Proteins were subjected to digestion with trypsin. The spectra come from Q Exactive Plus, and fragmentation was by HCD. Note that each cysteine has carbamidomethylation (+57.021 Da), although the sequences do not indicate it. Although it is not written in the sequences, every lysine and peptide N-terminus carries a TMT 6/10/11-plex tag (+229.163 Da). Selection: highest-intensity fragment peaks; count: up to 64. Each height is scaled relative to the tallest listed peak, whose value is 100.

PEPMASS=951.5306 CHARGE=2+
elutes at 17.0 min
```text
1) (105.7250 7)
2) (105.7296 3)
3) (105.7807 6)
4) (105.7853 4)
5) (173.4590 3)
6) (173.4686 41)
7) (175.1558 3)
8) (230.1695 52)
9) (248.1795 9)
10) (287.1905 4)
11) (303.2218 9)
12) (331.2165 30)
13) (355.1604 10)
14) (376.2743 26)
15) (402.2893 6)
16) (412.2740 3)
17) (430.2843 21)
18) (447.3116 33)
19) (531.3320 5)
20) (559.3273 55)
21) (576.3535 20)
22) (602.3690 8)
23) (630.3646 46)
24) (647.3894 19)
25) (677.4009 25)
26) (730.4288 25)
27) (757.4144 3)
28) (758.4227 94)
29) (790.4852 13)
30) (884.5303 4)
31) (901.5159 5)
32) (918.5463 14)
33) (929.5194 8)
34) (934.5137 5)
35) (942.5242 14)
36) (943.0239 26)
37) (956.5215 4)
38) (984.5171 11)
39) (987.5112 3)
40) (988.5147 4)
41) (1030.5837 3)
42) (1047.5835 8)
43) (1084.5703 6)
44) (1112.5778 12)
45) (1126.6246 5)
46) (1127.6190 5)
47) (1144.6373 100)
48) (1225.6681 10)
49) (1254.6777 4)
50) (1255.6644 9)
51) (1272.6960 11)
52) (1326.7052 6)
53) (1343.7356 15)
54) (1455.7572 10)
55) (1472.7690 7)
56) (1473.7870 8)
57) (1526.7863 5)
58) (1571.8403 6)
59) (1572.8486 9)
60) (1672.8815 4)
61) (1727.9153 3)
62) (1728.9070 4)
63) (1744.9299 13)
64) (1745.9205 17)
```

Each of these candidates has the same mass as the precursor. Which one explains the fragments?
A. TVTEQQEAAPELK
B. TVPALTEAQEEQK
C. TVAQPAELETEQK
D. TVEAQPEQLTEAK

(D)
How many b and y ions does each candidate match? 7 for A, 6 for B, 6 for C and 23 for D.

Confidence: 99%
Peak identities: 230.1695: tag ion, 303.2218: a_1, 331.2165: b_1, 355.1604: int. QPE, 376.2743: y_1, 402.2893: a_2, 412.2740: b_2-H2O, 430.2843: b_2, 447.3116: y_2, 531.3320: a_3, 559.3273: b_3, 576.3535: y_3, 602.3690: a_4, 630.3646: b_4, 677.4009: y_4, 730.4288: a_5, 758.4227: b_5, 790.4852: y_5, 901.5159: y_6-NH3, 918.5463: y_6, 942.5242: precursor-H2O²⁺, 943.0239: precursor-NH3²⁺, 956.5215: a_7, 984.5171: b_7, 1047.5835: y_7, 1112.5778: b_8, 1126.6246: y_8-H2O, 1127.6190: y_8-NH3, 1144.6373: y_8, 1225.6681: b_9, 1254.6777: y_9-H2O, 1255.6644: y_9-NH3, 1272.6960: y_9, 1326.7052: b_10, 1343.7356: y_10, 1455.7572: b_11, 1472.7690: y_11, 1526.7863: b_12, 1571.8403: y_12, 1572.8486: y_12+i